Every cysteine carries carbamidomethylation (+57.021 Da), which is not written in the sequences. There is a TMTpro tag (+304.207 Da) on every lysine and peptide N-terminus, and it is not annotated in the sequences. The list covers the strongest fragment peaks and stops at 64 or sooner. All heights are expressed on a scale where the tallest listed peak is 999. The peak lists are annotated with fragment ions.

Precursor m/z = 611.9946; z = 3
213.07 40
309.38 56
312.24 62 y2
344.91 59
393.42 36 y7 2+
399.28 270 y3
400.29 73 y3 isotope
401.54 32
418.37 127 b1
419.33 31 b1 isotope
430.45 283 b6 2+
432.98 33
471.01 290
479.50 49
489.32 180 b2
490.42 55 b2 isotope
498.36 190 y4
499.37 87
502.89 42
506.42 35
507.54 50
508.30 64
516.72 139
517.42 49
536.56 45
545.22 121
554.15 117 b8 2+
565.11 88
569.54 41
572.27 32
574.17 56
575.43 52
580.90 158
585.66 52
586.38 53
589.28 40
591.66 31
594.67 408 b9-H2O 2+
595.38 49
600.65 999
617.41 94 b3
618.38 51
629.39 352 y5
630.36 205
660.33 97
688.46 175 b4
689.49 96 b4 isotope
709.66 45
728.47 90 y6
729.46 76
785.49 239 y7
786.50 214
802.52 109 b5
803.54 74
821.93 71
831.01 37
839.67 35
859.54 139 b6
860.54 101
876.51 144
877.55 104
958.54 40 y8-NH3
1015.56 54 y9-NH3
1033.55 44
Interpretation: LAQANGW[Trp->Kynurenin]GVMVSHR (0.90)
Molecular formula: C73[13C]7H129N23[15N]2O22S
Mass error: -1.1 ppm
Matched intensity: 44%
Bonds covered: 12 of 13
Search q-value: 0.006
From protein: Alpha-enolase (ENO1, P06733)
Protein positions: 359-372

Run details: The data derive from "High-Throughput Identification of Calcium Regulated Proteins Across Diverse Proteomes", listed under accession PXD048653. The sample analysed here came from Homo sapiens. The sample: strain: HEK293T; material: cell lysate, soluble fraction after heating; treatment: thermal gradient 42-62 °C (PISA); fraction: 2. Protease used: trypsin. Instrument used: Orbitrap Eclipse. Fragmentation used: CID. Fragment tolerance: 0.5 m/z.